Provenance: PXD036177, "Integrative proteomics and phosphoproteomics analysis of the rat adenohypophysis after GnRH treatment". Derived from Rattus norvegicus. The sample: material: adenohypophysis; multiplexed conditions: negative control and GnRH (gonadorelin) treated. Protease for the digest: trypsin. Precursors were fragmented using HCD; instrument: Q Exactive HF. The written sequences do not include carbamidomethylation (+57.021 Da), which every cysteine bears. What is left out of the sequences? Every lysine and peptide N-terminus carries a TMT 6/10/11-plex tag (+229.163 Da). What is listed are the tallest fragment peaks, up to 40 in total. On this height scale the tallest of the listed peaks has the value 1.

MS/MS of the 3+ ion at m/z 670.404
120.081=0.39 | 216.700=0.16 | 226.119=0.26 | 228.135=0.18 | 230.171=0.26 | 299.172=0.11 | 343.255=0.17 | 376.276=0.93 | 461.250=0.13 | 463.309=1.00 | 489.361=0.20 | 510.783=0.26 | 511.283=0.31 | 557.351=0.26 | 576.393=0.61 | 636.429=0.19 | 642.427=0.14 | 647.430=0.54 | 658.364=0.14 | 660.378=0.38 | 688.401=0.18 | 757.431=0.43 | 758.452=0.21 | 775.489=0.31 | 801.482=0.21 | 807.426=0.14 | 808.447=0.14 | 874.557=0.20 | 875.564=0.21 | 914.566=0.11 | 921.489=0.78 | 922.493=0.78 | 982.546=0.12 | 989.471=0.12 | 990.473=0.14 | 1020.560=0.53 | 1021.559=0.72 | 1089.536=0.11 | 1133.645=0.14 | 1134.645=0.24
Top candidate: IEEGVPQLLIVLTAER
Est. probability: 0.90
Modified residues: only the fixed ones
Bonds covered: 7 of 15
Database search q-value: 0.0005
Observed mass: 2008.190 Da
Order not shown by the fragments: E2-G4, P6-Q7, V11-R16
Labelled peaks:
230.171	cleaved tag
343.255	b1+
658.364	b4+
688.401	y6+
757.431	b5+
801.482	y7+
914.566	y8+
982.546	b7+
Looks chimeric with: LTTDFNVIVQALSK, 3+, precursor 669.74. Ions: y1+ 376.276, y2+ 463.309, y3+ 576.393, y4+ 647.430, b4+ 660.378, y5+ 775.489, y6+ 874.557, b6+ 921.489, b7+ 1020.560, b8+ 1133.645